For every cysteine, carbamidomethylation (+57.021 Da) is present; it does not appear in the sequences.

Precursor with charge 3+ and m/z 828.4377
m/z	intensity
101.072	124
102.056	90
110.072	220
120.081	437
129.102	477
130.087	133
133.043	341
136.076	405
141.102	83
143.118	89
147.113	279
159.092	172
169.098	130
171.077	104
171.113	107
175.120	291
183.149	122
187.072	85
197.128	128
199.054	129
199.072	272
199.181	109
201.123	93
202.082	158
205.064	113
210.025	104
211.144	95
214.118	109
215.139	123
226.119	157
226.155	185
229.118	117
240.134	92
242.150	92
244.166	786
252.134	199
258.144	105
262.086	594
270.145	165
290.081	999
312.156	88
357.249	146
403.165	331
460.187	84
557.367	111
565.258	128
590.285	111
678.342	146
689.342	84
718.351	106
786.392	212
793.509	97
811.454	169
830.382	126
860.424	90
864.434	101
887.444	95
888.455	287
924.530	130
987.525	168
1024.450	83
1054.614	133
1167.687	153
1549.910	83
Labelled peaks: y1 +K (147.113) | y2 +P (244.166) | y3 +L (357.249) | y5 +TV (557.367) | y9 (1054.614) | y10 +I (1167.687) | y14 (1549.910) | b2 +CE (290.081) | b3 +L (403.165) | b4 +G (460.187) | y1-H2O (129.102) | y1-NH3 (130.087) | y2-H2O (226.155) | a1 (133.043) | a2 (262.086) | int PA-CO (141.102) | int LG-CO (143.118) | int PA (169.098) | int LG (171.113) | int LP-CO (183.149) | int TI-H2O (197.128) | int VT (201.123) | int NS (202.082) | int LP (211.144) | int VN (214.118) | int TI (215.139) | int LGS-H2O (240.134) | int PAT-H2O (252.134) | int LGS (258.144) | int PAT (270.145) | imm(E) (102.056) | imm(H) (110.072) | imm(F) (120.081)
Likeliest peptide: CELGSVNSSPATIINFHVTVLPK (90%)
Precursor mass error: +0.9 ppm; Matched intensity: 62%; Bonds covered: 10 of 22; Measured neutral mass: 2482.291 Da; Residues the ladder does not order: C1-E2, S5-S9, P10-I13, N15-V18, T19-V20

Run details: The sample is from Homo sapiens. Sample details: material: ejaculated spermatozoa. Proteins were proteolysed with trypsin. Spectra were acquired by HCD fragmentation.